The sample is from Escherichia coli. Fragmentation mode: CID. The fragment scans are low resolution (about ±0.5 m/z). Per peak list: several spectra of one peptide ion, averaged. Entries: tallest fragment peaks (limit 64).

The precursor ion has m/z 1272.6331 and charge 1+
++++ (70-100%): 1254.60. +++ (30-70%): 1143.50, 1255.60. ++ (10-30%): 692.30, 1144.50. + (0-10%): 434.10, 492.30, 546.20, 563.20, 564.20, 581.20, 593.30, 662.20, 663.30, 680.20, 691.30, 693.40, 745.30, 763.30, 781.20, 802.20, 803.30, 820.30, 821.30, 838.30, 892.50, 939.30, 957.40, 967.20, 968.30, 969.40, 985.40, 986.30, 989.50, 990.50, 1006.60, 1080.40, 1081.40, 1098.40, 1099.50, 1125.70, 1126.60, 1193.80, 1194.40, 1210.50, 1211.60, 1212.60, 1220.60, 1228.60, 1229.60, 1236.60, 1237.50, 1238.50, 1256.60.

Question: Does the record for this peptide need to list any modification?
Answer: No, nothing to report.

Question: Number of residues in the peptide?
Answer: 11 residues in total.

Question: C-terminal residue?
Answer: Arginine, R.

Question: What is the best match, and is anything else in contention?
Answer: EHNAEVTGFIR
Estimated confidence: secure, 99%
Next best: none

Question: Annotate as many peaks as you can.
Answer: 662.20 = b6-H2O, 663.30 = b6-H2O isotope, 692.30 = y6, 693.40 = y6 isotope, 820.30 = b8-H2O, 985.40 = b9, 986.30 = b9 isotope, 1080.40 = b10-H2O, 1081.40 = b10-H2O isotope, 1098.40 = b10, 1099.50 = b10 isotope, 1143.50 = y10, 1144.50 = y10 isotope, 1254.60 = p-H2O

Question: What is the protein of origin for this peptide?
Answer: Elongation factor Ts (tsf, P0A6P1), residues 248 to 258.

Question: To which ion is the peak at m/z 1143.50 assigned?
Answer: That's y10 at m/z 1143.50, in other words the last 10 residues (HNAEVTGFIR), charge 1+.